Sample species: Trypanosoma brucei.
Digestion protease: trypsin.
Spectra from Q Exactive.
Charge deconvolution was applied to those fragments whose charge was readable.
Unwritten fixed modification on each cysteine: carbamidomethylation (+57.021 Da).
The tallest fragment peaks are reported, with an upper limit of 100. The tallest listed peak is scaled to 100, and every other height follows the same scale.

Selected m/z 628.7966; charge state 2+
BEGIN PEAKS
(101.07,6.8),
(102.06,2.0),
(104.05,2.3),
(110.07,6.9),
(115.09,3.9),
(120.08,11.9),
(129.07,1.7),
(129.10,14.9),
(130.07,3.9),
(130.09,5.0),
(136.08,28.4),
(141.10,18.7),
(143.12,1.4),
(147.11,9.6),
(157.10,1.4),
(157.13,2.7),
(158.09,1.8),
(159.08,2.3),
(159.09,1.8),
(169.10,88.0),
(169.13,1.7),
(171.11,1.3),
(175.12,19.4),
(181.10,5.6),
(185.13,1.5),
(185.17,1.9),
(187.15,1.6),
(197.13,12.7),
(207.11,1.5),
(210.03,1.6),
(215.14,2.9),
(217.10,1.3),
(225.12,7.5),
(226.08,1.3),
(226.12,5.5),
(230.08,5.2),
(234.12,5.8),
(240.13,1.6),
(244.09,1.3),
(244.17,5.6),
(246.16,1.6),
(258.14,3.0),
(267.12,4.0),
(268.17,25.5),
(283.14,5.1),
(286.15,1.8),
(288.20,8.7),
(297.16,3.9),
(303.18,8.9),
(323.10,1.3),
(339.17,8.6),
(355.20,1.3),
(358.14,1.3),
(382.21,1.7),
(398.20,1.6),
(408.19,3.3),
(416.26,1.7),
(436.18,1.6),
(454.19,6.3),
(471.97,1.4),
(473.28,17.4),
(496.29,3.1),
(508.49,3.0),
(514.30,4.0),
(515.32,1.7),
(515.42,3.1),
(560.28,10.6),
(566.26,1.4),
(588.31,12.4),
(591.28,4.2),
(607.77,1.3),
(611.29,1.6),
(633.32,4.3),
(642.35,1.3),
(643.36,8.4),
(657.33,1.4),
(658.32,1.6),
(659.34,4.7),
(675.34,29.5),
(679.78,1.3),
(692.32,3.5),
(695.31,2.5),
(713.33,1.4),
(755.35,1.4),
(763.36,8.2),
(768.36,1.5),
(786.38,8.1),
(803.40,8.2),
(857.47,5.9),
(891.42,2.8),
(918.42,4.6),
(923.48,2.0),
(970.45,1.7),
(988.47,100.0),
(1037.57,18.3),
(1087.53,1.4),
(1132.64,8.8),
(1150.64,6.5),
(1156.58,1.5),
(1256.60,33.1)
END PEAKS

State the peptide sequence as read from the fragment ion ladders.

The precursor ion (m/z 628.7966, charge 2+) has a neutral mass of 1255.579 Da.

The y series goes from the C-terminus, and its starting value is water plus a proton (19.018):
y1 175.12: +156.10 = R
y2 303.18: +128.06 = Q
y3 416.26: +113.08 = L/I
y4 473.28: +57.02 = G
y5 588.31: +115.03 = D
y6 675.34: +87.03 = S
y7 803.40: +128.06 = Q
y8 918.42: +115.02 = D
MH+ exceeds the last y ion by 338.17, corresponding to a gap of unknown composition

In the b series, reading runs from the N-terminus and begins at a proton (1.007):
b(n) 225.12: +224.11 = a gap of unknown composition
b(n) 339.17: +114.05 = N
b(n) 454.19: +115.02 = D

Partial sequence: [gap 224.11]NDQSDGLQR. Mass does not tell L from I, so L stands for either.

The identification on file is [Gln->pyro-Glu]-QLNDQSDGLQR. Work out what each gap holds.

The gap of 224.11 is [Gln->pyro-Glu]-QL, calculated 224.116.
The peptide's calculated mass is 1255.579 Da.

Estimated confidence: 0.99
Marked peaks:
m/z 175.12: y1
m/z 303.18: y2
m/z 416.26: y3
m/z 473.28: y4
m/z 588.31: y5
m/z 675.34: y6
m/z 803.40: y7
m/z 918.42: y8
m/z 225.12: b2
m/z 339.17: b3
m/z 454.19: b4
m/z 158.09: y1-NH3
m/z 286.15: y2-NH3
m/z 657.33: y6-H2O
m/z 658.32: y6-NH3
m/z 786.38: y7-NH3
m/z 207.11: b2-H2O
m/z 436.18: b4-H2O
m/z 197.13: a2
m/z 358.14: int NDQ
m/z 101.07: imm. Q